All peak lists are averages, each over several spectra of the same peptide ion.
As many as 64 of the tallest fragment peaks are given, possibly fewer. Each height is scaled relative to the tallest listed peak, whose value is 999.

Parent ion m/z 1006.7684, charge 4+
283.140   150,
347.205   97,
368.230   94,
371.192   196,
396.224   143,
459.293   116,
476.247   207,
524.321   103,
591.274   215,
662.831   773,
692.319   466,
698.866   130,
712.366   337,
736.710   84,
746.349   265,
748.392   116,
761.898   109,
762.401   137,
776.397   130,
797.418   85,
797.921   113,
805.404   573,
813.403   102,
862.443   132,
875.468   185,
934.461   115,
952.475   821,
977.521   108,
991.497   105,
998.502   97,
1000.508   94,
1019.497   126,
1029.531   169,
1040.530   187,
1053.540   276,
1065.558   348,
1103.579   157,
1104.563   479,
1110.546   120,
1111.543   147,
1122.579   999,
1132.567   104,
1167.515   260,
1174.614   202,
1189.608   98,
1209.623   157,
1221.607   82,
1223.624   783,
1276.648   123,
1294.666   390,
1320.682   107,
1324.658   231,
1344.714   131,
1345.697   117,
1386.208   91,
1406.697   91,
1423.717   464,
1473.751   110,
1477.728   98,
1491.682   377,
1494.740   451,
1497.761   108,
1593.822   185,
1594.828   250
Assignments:
459.293	y4
776.397	y7 +DMA
875.468	y8 +V
1103.579	y10 +DI
1174.614	y11 +A
1344.714	y13 +GL
1473.751	y14 +E
748.392	b14^2+
934.461	b17^2+ +EQD
1040.530	b19^2+ +LV
1104.563	b20^2+ +Q
736.710	b20^3+
1320.682	y24-17^2+
1345.697	y13 M+1
Leading candidate: RISLDEAMASGHVKEQDLVQPFVEGLADIVDMAAIQK
Confidence in the match: fairly confident, 90%
Alternative assignments: nothing close
PTMs: none
Explained intensity: 16%
Source protein: Phosphoglucomutase (pgm, P36938)
Position in protein: 190-226
Species: Escherichia coli

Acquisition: Material from Escherichia coli was analysed. Fragmented using HCD.